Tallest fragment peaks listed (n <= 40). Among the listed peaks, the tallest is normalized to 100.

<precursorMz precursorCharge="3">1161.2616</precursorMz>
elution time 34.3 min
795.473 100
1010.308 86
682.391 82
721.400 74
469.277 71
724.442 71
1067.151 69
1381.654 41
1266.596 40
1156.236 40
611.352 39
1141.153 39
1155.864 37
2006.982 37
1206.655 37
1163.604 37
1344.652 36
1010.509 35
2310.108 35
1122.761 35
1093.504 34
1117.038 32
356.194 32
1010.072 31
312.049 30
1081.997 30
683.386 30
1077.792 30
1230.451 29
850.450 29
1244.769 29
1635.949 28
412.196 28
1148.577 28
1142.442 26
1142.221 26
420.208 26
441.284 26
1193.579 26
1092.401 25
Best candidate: IAQGVIAAAPQWPLVEVEDLDATERGAGGFGSTGV [about even]
What each peak is: int AQGV (356.194) | int PQW (412.196) | y5 (420.208) | a5 (441.284) | b5 (469.277) | int PQWPLV (721.400) | b8 (724.442) | b9 (795.473) | b12 (1206.655) | y14 (1266.596) | y15 (1381.654)

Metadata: The sample under study is from Caulobacter vibrioides NA1000. Cells lysed by pressure disruption, TCA/acetone protein precipitation, Lys-C/trypsin digestion, SCX fractionation, Fe-IMAC phosphopeptide enrichment; nano-LC C18 reversed phase, Q Exactive data-dependent MS/MS, positive mode. Sample details: strain: NA1000; material: cells; genotype: wild type; time: exponential phase; medium: PYE; extract: SCX fraction, IMAC phosphopeptide enrichment. Digestion: trypsin. Acquisition details: instrument Q Exactive, fragmentation HCD.